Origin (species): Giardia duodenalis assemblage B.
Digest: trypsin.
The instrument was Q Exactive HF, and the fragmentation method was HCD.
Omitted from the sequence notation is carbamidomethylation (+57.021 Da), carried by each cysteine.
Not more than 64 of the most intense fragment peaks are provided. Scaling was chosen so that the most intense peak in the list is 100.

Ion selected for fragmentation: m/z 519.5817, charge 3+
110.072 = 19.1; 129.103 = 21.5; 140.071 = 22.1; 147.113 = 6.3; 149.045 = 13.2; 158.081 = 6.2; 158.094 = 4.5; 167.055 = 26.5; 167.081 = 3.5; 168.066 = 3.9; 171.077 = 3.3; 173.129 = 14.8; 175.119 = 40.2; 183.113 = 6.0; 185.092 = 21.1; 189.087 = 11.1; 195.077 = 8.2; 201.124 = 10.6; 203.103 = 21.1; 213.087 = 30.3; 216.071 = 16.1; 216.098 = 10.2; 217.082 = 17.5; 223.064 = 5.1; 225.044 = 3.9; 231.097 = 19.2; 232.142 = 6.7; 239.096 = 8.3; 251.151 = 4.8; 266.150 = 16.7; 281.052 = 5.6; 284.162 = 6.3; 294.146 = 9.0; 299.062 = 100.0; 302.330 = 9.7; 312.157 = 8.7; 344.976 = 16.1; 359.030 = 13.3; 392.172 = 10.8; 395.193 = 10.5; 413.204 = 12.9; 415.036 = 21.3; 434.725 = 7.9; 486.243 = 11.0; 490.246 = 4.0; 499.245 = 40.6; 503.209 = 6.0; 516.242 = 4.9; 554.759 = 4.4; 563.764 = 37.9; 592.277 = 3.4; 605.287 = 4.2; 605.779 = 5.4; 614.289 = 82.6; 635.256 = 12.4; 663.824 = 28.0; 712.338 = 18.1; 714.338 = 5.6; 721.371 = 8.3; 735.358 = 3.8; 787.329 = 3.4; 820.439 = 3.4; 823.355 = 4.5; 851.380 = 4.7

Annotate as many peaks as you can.
- y1, 175.119
- y4, 486.243
- y6, 712.338
- y7++, 434.725
- y8++, 499.245
- y9++, 563.764
- y10++, 614.289
- y11++, 663.824
- b2, 231.097
- y1-NH3, 158.094
- y9-H2O++, 554.759
- y10-H2O++, 605.287
- y10-NH3++, 605.779
- b2-H2O, 213.087
- b3-H2O, 312.157
- b4-H2O, 413.204
- a2, 203.103
- int. TV-CO, 173.129
- int. TV-H2O, 183.113
- int. ES-CO, 189.087
- int. TV, 201.124
- int. ES, 217.082
- int. TEER, 516.242
- imm(H), 110.072

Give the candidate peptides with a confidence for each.
ETVTEERPESSHR
Match confidence: 99%
Alternatives: none close

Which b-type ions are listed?
b2.

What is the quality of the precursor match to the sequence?
The m/z should be 519.5815 in theory, so the error is +0.4 ppm.

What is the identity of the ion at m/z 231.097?
m/z 231.097 is due to b2, that is, the first 2 residues (ET), charge 1+.

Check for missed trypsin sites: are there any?
No, none.